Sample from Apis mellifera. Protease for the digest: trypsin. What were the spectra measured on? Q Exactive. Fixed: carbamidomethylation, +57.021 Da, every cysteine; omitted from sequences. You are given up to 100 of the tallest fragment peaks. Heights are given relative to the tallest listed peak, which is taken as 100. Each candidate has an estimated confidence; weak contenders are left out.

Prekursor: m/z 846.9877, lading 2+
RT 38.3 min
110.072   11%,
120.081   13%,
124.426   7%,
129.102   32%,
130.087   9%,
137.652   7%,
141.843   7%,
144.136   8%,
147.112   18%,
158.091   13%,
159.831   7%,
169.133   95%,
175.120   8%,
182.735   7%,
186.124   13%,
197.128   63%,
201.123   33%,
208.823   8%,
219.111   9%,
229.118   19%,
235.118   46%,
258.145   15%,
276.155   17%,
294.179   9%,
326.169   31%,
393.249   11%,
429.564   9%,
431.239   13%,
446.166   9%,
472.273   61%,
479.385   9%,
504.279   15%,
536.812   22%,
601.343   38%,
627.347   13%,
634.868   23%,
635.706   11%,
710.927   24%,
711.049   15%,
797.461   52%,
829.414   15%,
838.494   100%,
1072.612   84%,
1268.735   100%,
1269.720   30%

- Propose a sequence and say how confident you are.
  {"EVPVPVPHPVAVPVEK": 0.99}

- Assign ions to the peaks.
  - y1, 147.112
- y2, 276.155
- y4, 472.273
- y8, 838.494
- y10, 1072.612
- y10++, 536.812
- y12, 1268.735
- y12++, 634.868
- b2, 229.118
- b3, 326.169
- y1-H2O, 129.102
- y1-NH3, 130.087
- y2-H2O, 258.145
- b5-H2O, 504.279
- a2, 201.123
- int(VP-CO), 169.133
- int(VP), 197.128
- int(PH), 235.118
- int(PVP), 294.179
- int(VPVP), 393.249
- int(PVPH), 431.239
- int(PHPVAV), 601.343
- Imm-H, 110.072

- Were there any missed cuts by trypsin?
  Zero missed sites.